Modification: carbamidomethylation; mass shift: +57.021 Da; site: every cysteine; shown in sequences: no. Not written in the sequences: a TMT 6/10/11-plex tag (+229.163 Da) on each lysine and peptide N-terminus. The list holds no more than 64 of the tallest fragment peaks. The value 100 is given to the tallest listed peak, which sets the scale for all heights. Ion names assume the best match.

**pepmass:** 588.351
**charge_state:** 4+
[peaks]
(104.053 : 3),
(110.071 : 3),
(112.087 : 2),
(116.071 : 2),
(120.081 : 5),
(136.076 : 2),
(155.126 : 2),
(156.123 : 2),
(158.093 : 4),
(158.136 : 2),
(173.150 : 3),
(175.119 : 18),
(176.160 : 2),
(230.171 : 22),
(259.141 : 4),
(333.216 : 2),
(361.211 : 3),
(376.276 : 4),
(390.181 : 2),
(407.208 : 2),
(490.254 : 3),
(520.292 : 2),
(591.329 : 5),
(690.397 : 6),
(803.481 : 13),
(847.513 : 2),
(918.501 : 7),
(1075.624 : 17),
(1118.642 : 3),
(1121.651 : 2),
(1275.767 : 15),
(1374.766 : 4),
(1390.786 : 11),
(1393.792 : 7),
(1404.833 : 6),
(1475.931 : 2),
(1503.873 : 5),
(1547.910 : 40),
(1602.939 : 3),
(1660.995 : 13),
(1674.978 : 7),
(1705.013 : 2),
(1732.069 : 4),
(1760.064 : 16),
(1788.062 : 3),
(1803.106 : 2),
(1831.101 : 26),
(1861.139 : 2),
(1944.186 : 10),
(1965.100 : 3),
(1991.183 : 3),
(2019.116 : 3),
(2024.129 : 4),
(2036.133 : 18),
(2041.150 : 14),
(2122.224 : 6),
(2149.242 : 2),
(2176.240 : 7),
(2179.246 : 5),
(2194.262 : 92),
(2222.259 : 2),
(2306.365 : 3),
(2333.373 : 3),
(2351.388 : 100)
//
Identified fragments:
* 175.119 = y(1)
* 407.208 = y(3)
* 520.292 = y(4)
* 591.329 = y(5)
* 690.397 = y(6)
* 803.481 = y(7)
* 918.501 = y(8)
* 1275.767 = y(9)
* 1390.786 = y(10)
* 1503.873 = y(11)
* 1861.139 = y(12)
* 361.211 = b(1)
* 490.254 = b(2)
* 847.513 = b(3)
* 1075.624 = b(5)
* 1547.910 = b(7)
* 1660.995 = b(8)
* 1760.064 = b(9)
* 1831.101 = b(10)
* 1944.186 = b(11)
* 158.093 = y(1)-NH3
* 259.141 = y(2)-NH3
* 390.181 = y(3)-NH3
* 333.216 = a(1)
* 1732.069 = a(9)
* 1803.106 = a(10)
* 104.053 = imm. M
* 112.087 = imm. R-NH3
* 230.171 = whole tag
Proposed peptide: MEKLDKDIVALMTR
ID confidence: 0.99
Mods: only the fixed ones | Molecular formula: C95[13C]12H187N22[15N]3O28S2 | From protein: DNA topoisomerase 2-beta (TOP2B, Q02880) | Residues: 249-262 | Taxon: Homo sapiens | Measured neutral mass: 2349.375 Da | Order not fixed by the main ion series: M12-T13

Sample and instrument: The sample originates from Homo sapiens. Recorded for this sample: strain: iPSC line with NKX2-1 GFP and SFTPC tdTomato reporters; material: iPSC-derived alveolar epithelial type 2 cells; genotype: doxycycline-inducible KRAS G12D in AAVS1; extract: whole proteome; tmt mix: doxycycline vs vehicle. Proteolytic enzyme: trypsin. Spectra were acquired on Q Exactive HF-X. Fragments with a clear isotope pattern were recalculated as singly charged ions.